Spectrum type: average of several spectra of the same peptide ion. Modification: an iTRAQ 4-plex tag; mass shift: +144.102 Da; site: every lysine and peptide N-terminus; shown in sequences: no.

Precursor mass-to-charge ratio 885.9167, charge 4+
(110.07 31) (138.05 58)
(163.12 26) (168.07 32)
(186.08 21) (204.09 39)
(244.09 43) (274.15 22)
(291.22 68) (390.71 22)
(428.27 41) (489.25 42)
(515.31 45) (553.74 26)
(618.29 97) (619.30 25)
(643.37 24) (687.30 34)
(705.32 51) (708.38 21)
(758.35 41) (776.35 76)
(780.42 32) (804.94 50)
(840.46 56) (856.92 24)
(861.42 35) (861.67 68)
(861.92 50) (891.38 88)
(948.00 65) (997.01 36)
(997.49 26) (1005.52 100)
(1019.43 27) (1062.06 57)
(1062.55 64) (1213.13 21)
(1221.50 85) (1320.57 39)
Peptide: ESQESADQSDVIDSQASS[+79.9663]KASLEHQSHK (unlikely); or ESQESADQSDVIDSQAS[+79.9663]SKASLEHQSHK (unlikely); or ESQESADQSDVIDSQASSKAS[+79.9663]LEHQSHK (unlikely)
Fragment ions, taking the likeliest candidate: 110.07 = H immonium, 244.09 = internal DQ, 274.15 = b1, 291.22 = y1, 390.71 = y5 2+, 428.27 = y2, 489.25 = b3, 515.31 = y3, 618.29 = b4, 619.30 = b4 M+1, 643.37 = y4, 687.30 = b5-H2O, 705.32 = b5, 758.35 = b6-H2O, 776.35 = b6, 780.42 = y5, 804.94 = y12-H3PO4 2+, 840.46 = y13-H3PO4 2+, 861.42 = parent-H3PO4 4+, 861.67 = parent-H3PO4 4+ M+1, 861.92 = parent-H3PO4 4+ M+2, 891.38 = b7, 948.00 = y15-H3PO4 2+, 997.01 = y15 2+, 1005.52 = y7-NH3, 1019.43 = b8, 1062.06 = y17-H3PO4 2+, 1062.55 = y17-H3PO4 2+ M+1, 1221.50 = b10, 1320.57 = b11

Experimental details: Sample from Mus musculus. Note that fragmentation was by HCD.